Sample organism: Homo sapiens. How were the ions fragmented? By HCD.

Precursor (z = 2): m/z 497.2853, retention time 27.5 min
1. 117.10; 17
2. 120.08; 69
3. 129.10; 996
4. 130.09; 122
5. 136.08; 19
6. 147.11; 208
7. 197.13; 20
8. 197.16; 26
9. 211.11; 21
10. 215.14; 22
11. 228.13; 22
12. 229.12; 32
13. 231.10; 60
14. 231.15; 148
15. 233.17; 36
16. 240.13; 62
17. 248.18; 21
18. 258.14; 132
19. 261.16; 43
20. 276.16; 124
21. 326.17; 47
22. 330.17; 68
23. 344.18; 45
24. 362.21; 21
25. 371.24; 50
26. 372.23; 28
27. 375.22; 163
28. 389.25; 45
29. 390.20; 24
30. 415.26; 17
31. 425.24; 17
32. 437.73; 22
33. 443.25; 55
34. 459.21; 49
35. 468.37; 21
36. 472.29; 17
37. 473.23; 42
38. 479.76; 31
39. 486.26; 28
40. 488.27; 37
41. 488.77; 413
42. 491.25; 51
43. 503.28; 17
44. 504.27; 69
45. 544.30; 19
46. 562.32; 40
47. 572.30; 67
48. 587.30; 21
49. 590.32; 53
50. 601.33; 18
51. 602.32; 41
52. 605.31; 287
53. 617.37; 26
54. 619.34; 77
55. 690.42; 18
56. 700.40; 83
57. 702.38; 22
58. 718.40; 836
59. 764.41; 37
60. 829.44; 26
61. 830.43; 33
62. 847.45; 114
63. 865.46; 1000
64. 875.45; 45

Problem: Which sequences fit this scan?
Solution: KFLTEVEK
ID confidence: confident

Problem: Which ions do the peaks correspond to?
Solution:
ion	m/z
y1	147.11
y2	276.16
y3	375.22
y4	504.27
y5	605.31
y6	718.40
y7	865.46
b3	389.25
b5	619.34
b7	847.45
y1-H2O	129.10
y1-NH3	130.09
y2-H2O	258.14
y4-H2O	486.26
y5-H2O	587.30
b3-H2O	371.24
b3-NH3	372.23
b4-H2O	472.29
b5-H2O	601.33
b5-NH3	602.32
b6-H2O	700.40
b7-H2O	829.44
b7-NH3	830.43
a2	248.18
precursor-H2O^2	488.27
precursor-NH3^2	488.77
int(LT-H2O)	197.13
int(EV-H2O)	211.11
int(LT)	215.14
int(EV)	229.12
int(TE)	231.10
int(FL-CO)	233.17
int(FL)	261.16
int(LTE-H2O)	326.17
int(TEV)	330.17
int(LTE)	344.18
int(FLT)	362.21
int(LTEV)	443.25
int(TEVE)	459.21
int(FLTE)	491.25
Imm-F	120.08

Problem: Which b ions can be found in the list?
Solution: b3, b5 and b7.

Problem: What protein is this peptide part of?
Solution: Multiple inositol polyphosphate phosphatase 1 (MINPP1, Q9UNW1), residues 234 to 241.